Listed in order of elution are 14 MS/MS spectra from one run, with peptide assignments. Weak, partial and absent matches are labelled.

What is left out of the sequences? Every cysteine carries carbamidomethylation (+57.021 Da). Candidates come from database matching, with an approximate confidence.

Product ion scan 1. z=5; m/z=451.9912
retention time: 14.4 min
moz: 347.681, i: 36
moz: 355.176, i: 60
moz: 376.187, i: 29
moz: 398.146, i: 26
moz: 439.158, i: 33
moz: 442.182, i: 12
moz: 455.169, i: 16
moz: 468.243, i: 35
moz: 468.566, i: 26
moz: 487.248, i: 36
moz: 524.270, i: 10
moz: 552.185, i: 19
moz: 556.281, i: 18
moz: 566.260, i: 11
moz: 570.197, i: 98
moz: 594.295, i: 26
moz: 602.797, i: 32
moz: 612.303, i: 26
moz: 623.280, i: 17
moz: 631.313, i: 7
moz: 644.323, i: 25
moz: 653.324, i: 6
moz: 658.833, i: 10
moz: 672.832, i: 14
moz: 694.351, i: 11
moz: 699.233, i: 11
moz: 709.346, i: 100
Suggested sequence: MHEGDEGPGHHHKPGLGEGT[Phospho]P
Assignment confidence: good, 90%
Interpreted peaks: b3 (398.146); b4 (455.169); b5 (570.197); b6 (699.233); y7-H3PO4 (612.303); y8-H3PO4 (709.346); y11-H3PO4^2 (556.281); y13-H3PO4^2 (653.324); b5-H2O (552.185); internal-HEGD (439.158); internal-PGHHH (566.260); internal-PGHHHK (694.351)

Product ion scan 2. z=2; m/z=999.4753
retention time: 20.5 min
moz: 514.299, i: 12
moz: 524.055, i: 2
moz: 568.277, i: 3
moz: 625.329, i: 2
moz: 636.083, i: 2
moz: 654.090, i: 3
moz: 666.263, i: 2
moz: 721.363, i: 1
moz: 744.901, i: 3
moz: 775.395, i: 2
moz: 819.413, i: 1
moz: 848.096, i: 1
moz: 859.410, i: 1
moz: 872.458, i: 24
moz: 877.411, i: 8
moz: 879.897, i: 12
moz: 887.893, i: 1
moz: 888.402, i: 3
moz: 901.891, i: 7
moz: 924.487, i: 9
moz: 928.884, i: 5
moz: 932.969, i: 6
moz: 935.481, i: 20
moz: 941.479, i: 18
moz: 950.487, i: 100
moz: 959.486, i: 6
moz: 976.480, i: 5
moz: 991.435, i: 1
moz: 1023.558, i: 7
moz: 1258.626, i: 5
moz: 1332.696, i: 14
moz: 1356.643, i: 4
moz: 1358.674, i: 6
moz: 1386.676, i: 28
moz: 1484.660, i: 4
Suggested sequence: SS[Phospho]PSARPPDVPGQQPQAAK
Assignment confidence: fair, 70%
Alternatives: S[Phospho]SPSARPPDVPGQQPQAAK [speculative, 20%]
The fragments leave the site open.
Interpreted peaks for the leading candidate: y5 (514.299); y9 (924.487); y10 (1023.558); y13 (1332.696); y14^2 (744.901); y17^2 (872.458); b6 (666.263); b14 (1484.660); y6-NH3 (625.329); b6-H3PO4 (568.277); b9-H3PO4 (877.411); b10-H3PO4 (976.480); b13-H3PO4 (1258.626); b14-H3PO4 (1386.676); precursor-H3PO4^2 (950.487)

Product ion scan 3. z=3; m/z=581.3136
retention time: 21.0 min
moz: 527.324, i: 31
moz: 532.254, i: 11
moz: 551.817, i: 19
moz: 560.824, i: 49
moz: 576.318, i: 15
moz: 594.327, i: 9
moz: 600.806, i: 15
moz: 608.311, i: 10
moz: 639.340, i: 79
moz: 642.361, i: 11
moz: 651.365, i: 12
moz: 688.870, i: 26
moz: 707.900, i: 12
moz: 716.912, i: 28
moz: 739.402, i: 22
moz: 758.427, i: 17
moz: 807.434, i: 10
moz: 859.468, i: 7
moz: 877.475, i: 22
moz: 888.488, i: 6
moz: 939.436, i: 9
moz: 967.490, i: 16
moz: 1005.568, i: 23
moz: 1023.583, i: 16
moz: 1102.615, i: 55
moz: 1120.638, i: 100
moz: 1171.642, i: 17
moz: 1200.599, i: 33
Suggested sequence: KT[Phospho]PSKPPAQLSPSVPK
Assignment confidence: fair, 75%
Alternatives: KTPSKPPAQLS[Phospho]PSVPK [speculative, 10%]
The fragments leave the site open.
Interpreted peaks for the leading candidate: y5 (527.324); y10 (1023.583); y11 (1120.638); y11^2 (560.824); y14^2 (716.912); b11^2 (608.311); y10-H2O (1005.568); y11-H2O (1102.615); y11-H2O^2 (551.817); y14-H2O^2 (707.900); y15-H3PO4^2 (758.427); b13-H3PO4^2 (651.365); internal-PPAQLS (594.327)

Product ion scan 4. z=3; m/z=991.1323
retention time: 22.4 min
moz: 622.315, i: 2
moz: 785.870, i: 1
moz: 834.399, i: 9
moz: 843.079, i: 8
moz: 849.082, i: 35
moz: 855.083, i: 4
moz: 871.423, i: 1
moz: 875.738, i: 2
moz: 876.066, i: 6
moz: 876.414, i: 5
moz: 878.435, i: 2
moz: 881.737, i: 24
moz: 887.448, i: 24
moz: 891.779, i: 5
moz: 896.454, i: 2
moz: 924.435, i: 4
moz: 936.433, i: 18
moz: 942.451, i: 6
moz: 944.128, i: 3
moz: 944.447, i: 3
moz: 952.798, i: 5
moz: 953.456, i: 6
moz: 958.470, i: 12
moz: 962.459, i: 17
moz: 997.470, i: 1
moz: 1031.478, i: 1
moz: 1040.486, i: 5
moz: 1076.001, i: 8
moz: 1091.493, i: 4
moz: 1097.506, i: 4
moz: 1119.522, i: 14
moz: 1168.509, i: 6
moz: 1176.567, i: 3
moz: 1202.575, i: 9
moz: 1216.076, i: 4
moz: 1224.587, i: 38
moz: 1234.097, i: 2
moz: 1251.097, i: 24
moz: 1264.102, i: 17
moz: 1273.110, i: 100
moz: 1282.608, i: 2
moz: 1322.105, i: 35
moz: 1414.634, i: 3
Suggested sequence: AEKPPLSASS[Phospho]PQQRPPEPETGESAGTSR
Assignment confidence: fair, 70%
Alternatives: AEKPPLSAS[Phospho]SPQQRPPEPETGESAGTSR [speculative, 20%]
The fragments leave the site open.
Interpreted peaks for the leading candidate: y11 (1091.493); y14 (1414.634); y15^2 (785.870); y18^2 (962.459); y22^2 (1168.509); y25^2 (1322.105); y25^3 (881.737); y26^3 (924.435); b16^2 (876.414); y18-H2O^2 (953.456); y20-H3PO4^2 (1040.486); y21-H3PO4^2 (1076.001); y22-H3PO4^2 (1119.522); y24-H3PO4^2 (1224.587); y25-H3PO4^2 (1273.110); precursor-H3PO4^3 (958.470)

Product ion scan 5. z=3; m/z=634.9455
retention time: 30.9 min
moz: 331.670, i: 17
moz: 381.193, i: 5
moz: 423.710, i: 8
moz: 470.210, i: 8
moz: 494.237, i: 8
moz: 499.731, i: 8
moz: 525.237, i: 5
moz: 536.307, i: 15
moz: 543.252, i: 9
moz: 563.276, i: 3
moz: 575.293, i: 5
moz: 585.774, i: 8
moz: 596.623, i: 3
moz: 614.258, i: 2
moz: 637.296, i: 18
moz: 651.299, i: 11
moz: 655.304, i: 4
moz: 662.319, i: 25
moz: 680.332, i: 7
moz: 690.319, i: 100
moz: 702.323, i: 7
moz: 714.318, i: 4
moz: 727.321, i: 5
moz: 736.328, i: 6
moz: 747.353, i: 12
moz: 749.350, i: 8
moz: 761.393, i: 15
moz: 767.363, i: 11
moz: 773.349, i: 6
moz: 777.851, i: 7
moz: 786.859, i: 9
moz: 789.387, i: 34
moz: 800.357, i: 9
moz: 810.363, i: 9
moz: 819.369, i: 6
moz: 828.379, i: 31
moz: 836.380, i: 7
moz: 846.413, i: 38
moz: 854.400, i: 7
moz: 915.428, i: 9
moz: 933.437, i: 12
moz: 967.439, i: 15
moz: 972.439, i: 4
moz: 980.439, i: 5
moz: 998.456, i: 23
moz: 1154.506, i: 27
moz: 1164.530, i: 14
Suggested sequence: DSRPSFVGSSSGHTS[Phospho]TTL
Assignment confidence: tentative, 50%
Alternatives: DSRPSFVGSSSGHT[Phospho]STTL [speculative, 30%]; DSRPSFVGSSSGHTST[Phospho]TL [speculative, 10%]
The fragments leave the site open.
Interpreted peaks for the leading candidate: b5 (543.252); b6 (690.319); b7 (789.387); b8 (846.413); b8^2 (423.710); b9 (933.437); b12 (1164.530); b13^2 (651.299); b5-H2O (525.237); b9-H2O (915.428); b15-H3PO4^2 (736.328); b16-H3PO4^2 (786.859); a7 (761.393)

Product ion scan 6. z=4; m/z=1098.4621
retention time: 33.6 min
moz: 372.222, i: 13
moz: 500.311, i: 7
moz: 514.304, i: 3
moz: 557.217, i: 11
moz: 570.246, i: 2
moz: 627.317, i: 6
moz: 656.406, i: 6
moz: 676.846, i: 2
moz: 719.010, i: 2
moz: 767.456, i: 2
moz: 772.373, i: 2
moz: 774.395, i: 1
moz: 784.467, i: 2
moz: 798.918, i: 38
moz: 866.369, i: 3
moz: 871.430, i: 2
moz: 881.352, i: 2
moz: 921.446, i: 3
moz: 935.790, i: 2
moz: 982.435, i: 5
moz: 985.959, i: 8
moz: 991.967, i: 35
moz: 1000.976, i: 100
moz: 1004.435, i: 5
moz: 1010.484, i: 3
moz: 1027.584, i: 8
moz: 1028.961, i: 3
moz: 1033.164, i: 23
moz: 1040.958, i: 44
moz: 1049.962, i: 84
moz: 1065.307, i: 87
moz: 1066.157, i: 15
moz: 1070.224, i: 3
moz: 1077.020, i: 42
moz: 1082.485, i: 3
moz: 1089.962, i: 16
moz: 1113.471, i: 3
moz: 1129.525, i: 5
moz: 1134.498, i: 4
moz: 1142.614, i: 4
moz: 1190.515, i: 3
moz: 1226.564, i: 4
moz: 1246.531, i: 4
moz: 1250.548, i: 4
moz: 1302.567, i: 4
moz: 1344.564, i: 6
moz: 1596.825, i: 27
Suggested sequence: EPGSGTESDTS[Phospho]PDFHNQENEPSQEDPEDLDGSVQGVKPQK
Assignment confidence: speculative, 35%
Alternatives: EPGS[Phospho]GTESDTSPDFHNQENEPSQEDPEDLDGSVQGVKPQK [speculative, 10%]; EPGSGTES[Phospho]DTSPDFHNQENEPSQEDPEDLDGSVQGVKPQK [speculative, 10%]; EPGSGT[Phospho]ESDTSPDFHNQENEPSQEDPEDLDGSVQGVKPQK [speculative, 5%]
The fragments leave the site open.
Interpreted peaks for the leading candidate: y3 (372.222); y4 (500.311); y6 (656.406); y7 (784.467); y10 (1027.584); y10^2 (514.304); y11 (1142.614); y15 (1596.825); y15^2 (798.918); y20^2 (1077.020); y7-NH3 (767.456); internal-PSQED (557.217)

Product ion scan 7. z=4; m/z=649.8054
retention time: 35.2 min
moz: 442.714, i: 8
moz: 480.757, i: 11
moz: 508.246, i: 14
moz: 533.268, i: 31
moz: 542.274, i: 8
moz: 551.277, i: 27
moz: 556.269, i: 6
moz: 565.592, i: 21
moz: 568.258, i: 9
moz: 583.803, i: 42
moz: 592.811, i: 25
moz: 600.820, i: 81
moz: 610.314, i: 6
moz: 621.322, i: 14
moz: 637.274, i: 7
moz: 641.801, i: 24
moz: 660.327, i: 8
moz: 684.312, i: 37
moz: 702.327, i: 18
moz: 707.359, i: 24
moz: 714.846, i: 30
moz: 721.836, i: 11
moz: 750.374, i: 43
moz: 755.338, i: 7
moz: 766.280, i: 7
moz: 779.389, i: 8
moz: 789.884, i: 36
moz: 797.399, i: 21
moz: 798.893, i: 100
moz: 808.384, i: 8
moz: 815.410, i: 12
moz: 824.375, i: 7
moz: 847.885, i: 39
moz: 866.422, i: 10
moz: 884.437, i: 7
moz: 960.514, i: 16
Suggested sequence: ELSKEDLSPAFDHS[Phospho]PNKIMTEK
Assignment confidence: good, 90%
Interpreted peaks: y4 (508.246); y5 (621.322); y8 (960.514); y8^2 (480.757); y14^2 (847.885); y14^3 (565.592); b6 (702.327); b7 (815.410); y10-H3PO4^2 (583.803); y12-H3PO4^2 (714.846); y12-NH3^2 (755.338); y13-H3PO4^2 (750.374); y14-H3PO4^2 (798.893); b6-H2O (684.312); b7-H2O (797.399); b8-H2O (884.437); b8-H2O^2 (442.714)

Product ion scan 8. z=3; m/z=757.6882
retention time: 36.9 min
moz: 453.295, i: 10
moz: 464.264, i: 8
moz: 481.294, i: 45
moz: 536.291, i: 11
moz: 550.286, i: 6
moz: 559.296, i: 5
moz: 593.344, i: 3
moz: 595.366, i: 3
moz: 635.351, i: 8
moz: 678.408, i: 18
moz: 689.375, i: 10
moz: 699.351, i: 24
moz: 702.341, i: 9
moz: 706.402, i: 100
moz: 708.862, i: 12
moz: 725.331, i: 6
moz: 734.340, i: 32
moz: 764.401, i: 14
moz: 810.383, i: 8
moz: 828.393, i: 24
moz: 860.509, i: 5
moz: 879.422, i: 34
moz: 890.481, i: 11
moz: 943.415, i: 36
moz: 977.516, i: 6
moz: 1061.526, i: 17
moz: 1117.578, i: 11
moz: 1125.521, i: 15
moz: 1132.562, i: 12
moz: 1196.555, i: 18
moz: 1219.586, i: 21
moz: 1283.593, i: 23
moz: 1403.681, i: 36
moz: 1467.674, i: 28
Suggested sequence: QRPVPQPSSAS[Phospho]LDEYTLM[Oxidation]R
Assignment confidence: good, 90%
Alternatives: QRPVPQPSS[Phospho]ASLDEYTLM[Oxidation]R [speculative, 10%]
The fragments leave the site open.
Interpreted peaks for the leading candidate: y4 (536.291); y5 (699.351); y6 (828.393); y7 (943.415); b4 (481.294); b6 (706.402); b8 (890.481); b9 (977.516); y5-CH4SO (635.351); y6-H2O (810.383); y7-CH4SO (879.422); y9-H3PO4 (1125.521); y10-H3PO4 (1196.555); y11-H3PO4 (1283.593); y13-H3PO4 (1467.674); y13-H3PO4^2 (734.340); b4-NH3 (464.264); b6-NH3 (689.375); b11-H3PO4 (1117.578); b11-H3PO4^2 (559.296); a4 (453.295); a6 (678.408)

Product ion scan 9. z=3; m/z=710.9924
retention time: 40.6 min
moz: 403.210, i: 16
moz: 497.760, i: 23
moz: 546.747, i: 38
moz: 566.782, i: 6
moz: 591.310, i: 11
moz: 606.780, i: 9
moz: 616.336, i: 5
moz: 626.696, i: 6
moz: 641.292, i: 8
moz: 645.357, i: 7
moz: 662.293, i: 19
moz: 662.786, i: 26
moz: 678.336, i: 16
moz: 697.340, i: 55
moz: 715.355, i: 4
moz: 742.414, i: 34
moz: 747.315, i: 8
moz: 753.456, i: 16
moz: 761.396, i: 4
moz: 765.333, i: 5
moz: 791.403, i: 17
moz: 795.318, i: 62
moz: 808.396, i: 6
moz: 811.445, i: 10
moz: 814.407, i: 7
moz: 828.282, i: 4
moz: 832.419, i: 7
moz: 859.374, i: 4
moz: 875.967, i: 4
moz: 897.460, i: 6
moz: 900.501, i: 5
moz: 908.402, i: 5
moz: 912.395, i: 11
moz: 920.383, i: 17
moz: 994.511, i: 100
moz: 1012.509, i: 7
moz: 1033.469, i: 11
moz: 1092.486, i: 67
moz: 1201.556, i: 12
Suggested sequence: RVSATTS[Phospho]FPALEEADAEEK
Assignment confidence: tentative, 45%
Alternatives: RVS[Phospho]ATTSFPALEEADAEEK [speculative, 20%]; RVSAT[Phospho]TSFPALEEADAEEK [speculative, 15%]; RVSATT[Phospho]SFPALEEADAEEK [speculative, 10%]
The fragments leave the site open.
Interpreted peaks for the leading candidate: y6 (662.293); y8 (920.383); y9 (1033.469); y11 (1201.556); y15^2 (859.374); b6 (616.336); b7-H2O (765.333); b8-H3PO4 (832.419); b8-H2O (912.395); precursor-H3PO4^3 (678.336)

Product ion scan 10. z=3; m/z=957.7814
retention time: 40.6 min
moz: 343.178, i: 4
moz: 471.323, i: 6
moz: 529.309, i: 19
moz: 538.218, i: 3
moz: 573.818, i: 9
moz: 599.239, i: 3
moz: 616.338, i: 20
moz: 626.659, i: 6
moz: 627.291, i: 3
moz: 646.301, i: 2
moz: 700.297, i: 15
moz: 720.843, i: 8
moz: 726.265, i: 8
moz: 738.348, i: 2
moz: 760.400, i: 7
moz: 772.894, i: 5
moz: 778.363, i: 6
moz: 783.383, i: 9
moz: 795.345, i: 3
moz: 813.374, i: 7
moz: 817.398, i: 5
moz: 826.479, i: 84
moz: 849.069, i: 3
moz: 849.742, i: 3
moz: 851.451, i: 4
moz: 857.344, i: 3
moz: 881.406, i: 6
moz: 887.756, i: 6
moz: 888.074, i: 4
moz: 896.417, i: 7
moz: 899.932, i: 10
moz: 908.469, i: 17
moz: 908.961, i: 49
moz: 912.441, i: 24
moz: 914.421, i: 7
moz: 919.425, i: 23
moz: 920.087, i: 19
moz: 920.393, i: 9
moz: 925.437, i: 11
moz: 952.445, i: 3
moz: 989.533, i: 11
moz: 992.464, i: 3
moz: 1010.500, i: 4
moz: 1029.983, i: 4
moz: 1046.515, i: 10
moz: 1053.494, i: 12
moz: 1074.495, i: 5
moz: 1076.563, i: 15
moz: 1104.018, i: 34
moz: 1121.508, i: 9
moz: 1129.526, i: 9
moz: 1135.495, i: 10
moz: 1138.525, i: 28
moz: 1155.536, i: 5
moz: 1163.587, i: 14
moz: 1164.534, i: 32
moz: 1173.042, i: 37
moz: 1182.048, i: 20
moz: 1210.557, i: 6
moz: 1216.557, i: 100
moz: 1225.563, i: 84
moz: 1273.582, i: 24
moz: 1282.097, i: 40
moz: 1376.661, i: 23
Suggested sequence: LPISSS[Phospho]TSNLHVDREQDVITCYEK
Assignment confidence: good, 85%
Alternatives: LPISS[Phospho]STSNLHVDREQDVITCYEK [speculative, 10%]
The fragments leave the site open.
Interpreted peaks for the leading candidate: y4 (599.239); y5 (700.297); y6 (813.374); y7 (912.441); y9 (1155.536); y11^2 (720.843); y12^2 (778.363); y14^2 (896.417); y17^2 (1053.494); y18^2 (1104.018); y23^3 (920.087); b18^2 (1029.983); y9-NH3 (1138.525); y20-H3PO4^2 (1182.048); y21-H3PO4^2 (1225.563); y22-H3PO4^2 (1282.097); b16-NH3^2 (914.421)

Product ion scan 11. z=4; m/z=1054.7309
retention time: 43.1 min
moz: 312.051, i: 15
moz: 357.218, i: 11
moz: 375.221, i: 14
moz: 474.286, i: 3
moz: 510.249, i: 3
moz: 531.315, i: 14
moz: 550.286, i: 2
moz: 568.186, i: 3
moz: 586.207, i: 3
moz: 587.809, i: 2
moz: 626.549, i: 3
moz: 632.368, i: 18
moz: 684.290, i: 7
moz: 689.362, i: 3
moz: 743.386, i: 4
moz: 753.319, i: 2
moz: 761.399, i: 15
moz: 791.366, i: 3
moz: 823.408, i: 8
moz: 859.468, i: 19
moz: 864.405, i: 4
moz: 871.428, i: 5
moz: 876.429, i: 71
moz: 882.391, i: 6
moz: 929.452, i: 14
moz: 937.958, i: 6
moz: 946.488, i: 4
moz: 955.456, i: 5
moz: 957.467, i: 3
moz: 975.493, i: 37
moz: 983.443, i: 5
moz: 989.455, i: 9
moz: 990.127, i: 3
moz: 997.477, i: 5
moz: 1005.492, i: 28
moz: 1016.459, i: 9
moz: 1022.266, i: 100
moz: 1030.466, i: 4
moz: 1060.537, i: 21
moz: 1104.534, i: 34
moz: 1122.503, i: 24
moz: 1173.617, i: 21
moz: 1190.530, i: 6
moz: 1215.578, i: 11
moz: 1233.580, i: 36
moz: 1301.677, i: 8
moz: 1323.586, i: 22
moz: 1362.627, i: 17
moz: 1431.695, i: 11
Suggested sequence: FKVQGEAVSNIQENTQTPTVQEES[Phospho]EEEEVDETGVEVK
Assignment confidence: tentative, 55%
Alternatives: FKVQGEAVSNIQENTQTPT[Phospho]VQEESEEEEVDETGVEVK [speculative, 35%]; FKVQGEAVSNIQENTQT[Phospho]PTVQEESEEEEVDETGVEVK [speculative, 10%]
The fragments leave the site open.
Interpreted peaks for the leading candidate: y3 (375.221); y4 (474.286); y5 (531.315); y6 (632.368); y7 (761.399); y8 (876.429); y9 (975.493); y10 (1104.534); y11 (1233.580); y12 (1362.627); b6 (689.362); b8 (859.468); b9 (946.488); b10 (1060.537); b11 (1173.617); b12 (1301.677); b15^2 (823.408); b17^2 (937.958); y7-H2O (743.386); y11-H2O (1215.578); y20-H3PO4^2 (1122.503); b17-NH3^2 (929.452)

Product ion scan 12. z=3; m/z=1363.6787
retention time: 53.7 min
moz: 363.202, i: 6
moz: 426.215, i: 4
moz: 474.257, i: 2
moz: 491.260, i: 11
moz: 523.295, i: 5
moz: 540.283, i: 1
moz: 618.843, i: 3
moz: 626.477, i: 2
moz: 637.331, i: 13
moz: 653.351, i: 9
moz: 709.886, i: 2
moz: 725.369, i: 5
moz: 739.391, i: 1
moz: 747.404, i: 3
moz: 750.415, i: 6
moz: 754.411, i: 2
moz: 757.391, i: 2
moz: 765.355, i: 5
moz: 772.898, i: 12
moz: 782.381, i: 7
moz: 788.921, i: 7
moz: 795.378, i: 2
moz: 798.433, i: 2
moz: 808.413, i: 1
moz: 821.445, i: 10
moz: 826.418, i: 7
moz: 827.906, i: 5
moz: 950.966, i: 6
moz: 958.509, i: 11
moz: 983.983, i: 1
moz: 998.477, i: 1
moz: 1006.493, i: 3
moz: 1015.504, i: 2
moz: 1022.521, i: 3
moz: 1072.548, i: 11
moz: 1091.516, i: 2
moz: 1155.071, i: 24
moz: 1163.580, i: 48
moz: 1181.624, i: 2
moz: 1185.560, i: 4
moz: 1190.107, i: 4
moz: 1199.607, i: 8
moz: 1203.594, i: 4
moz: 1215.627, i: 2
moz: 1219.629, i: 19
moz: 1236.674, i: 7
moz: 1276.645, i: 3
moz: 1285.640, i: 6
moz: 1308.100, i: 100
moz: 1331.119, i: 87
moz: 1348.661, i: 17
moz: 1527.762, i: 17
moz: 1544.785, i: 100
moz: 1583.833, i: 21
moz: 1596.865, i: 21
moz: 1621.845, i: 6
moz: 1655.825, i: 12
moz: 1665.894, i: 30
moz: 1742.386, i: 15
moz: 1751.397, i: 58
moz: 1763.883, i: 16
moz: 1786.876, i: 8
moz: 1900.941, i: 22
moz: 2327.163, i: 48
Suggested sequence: S[Phospho]PPVQPHTPVTISLGTAPSLQNNQPVEFNHAINYVNK
Assignment confidence: good, 90%
Alternatives: SPPVQPHT[Phospho]PVTISLGTAPSLQNNQPVEFNHAINYVNK [speculative, 10%]
The fragments leave the site open.
Interpreted peaks for the leading candidate: y4 (523.295); y5 (637.331); y6 (750.415); y7 (821.445); y8 (958.509); y9 (1072.548); y10 (1219.629); y11 (1348.661); y13 (1544.785); y13^2 (772.898); y15 (1786.876); y16 (1900.941); y16^2 (950.966); y20^2 (1163.580); b17 (1763.883); y13-NH3 (1527.762); y14-NH3 (1655.825); y17-NH3^2 (1006.493); y20-NH3^2 (1155.071); y21-H2O^2 (1190.107); y32-NH3^2 (1742.386); b4-H3PO4 (363.202); b5-H3PO4 (491.260); b7-H3PO4 (725.369); b8-H3PO4 (826.418); b12-H3PO4 (1236.674); b12-H3PO4^2 (618.843); b15-H3PO4^2 (747.404); b17-H3PO4 (1665.894); b20-NH3^2 (1022.521)

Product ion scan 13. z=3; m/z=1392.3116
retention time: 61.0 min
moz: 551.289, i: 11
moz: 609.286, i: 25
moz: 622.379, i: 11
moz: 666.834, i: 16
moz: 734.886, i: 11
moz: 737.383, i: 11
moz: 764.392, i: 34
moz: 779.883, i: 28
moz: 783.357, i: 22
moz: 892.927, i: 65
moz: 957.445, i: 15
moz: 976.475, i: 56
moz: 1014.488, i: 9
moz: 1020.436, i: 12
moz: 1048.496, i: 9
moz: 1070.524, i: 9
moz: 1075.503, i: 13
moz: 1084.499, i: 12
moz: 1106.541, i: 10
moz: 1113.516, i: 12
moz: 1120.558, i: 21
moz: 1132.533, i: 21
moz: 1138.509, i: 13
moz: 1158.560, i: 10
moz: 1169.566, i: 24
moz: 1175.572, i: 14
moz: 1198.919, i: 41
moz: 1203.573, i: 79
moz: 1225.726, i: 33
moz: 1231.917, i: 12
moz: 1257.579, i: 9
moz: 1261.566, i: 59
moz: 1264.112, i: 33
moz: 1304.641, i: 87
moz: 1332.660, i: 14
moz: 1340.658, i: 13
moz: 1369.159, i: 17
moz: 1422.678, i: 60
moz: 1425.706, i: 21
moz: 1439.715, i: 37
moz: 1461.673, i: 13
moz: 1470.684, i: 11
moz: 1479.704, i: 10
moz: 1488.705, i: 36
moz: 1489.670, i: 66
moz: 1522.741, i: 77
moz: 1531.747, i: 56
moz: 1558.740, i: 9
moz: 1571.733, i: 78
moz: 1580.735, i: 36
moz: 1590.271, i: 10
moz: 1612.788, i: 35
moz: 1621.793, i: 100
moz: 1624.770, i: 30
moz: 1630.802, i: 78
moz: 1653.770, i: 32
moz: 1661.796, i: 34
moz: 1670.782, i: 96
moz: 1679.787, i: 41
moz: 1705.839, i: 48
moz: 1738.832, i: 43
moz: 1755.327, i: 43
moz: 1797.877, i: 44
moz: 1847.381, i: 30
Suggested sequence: LAEAPS[Phospho]PAPTPSPTPVEDLGPQTSTSPGRLS[Phospho]PDFAEELR
Assignment confidence: tentative, 50%
Alternatives: LAEAPSPAPT[Phospho]PSPTPVEDLGPQTSTSPGRLS[Phospho]PDFAEELR [speculative, 15%]; LAEAPSPAPTPS[Phospho]PTPVEDLGPQTSTSPGRLS[Phospho]PDFAEELR [speculative, 10%]; LAEAPS[Phospho]PAPTPSPTPVEDLGPQTSTS[Phospho]PGRLSPDFAEELR [speculative, 5%]
The fragments leave the site open.
Interpreted peaks for the leading candidate: y6 (764.392); y8 (976.475); y14 (1653.770); y19^2 (1084.499); y21^2 (1169.566); y27^2 (1488.705); y29^2 (1580.735); y31^2 (1679.787); y10-H3PO4 (1158.560); y13-H3PO4^2 (734.886); y19-H2O^2 (1075.503); y21-H3PO4^2 (1120.558); y25-H3PO4^2 (1340.658); y27-H3PO4^2 (1439.715); y27-H2O^2 (1479.704); y29-H3PO4^2 (1531.747); y29-H2O^2 (1571.733); y31-H3PO4^2 (1630.802); y31-H2O^2 (1670.782); y33-NH3^2 (1755.327); b6-H3PO4 (551.289)

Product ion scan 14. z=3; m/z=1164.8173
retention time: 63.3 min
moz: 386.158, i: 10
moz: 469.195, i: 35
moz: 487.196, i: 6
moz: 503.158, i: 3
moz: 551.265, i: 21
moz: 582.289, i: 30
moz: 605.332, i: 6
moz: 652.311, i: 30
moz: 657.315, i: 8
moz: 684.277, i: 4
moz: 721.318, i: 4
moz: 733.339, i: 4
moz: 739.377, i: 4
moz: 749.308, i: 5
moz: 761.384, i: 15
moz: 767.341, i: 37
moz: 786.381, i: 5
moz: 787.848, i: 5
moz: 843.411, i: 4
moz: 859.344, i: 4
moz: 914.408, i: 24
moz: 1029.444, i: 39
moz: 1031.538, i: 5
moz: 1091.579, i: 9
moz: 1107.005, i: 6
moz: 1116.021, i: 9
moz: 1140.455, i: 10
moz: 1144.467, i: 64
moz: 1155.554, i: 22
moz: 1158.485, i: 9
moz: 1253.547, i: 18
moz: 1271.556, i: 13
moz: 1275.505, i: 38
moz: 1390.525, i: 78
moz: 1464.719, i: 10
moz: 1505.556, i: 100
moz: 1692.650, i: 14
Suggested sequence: KLEFSSS[Phospho]PDSLSTINDWDDMDDFDTSETSK
Assignment confidence: fair, 65%
Alternatives: KLEFSS[Phospho]SPDSLSTINDWDDMDDFDTSETSK [speculative, 15%]; KLEFS[Phospho]SSPDSLSTINDWDDMDDFDTSETSK [speculative, 10%]
The fragments leave the site open.
Interpreted peaks for the leading candidate: y5 (551.265); y6 (652.311); y7 (767.341); y8 (914.408); y9 (1029.444); y10 (1144.467); y11 (1275.505); y12 (1390.525); y13 (1505.556); b5 (605.332); b7 (859.344); b10 (1158.485); b11 (1271.556); b7-H3PO4 (761.384); b10-H2O (1140.455); b11-H2O (1253.547); b13-H2O^2 (721.318)

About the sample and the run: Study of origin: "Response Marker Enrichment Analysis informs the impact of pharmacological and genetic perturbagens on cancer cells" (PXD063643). Species sampled: Homo sapiens. The sample: strain: P31/FUJ; material: acute myeloid leukaemia cell line cells; health: acute myeloid leukaemia; treatment: cytarabine; dose: 2 µM; time: 24 h; extract: phosphopeptide enrichment (TiO2). Proteins were proteolysed with trypsin. Acquired on Q Exactive.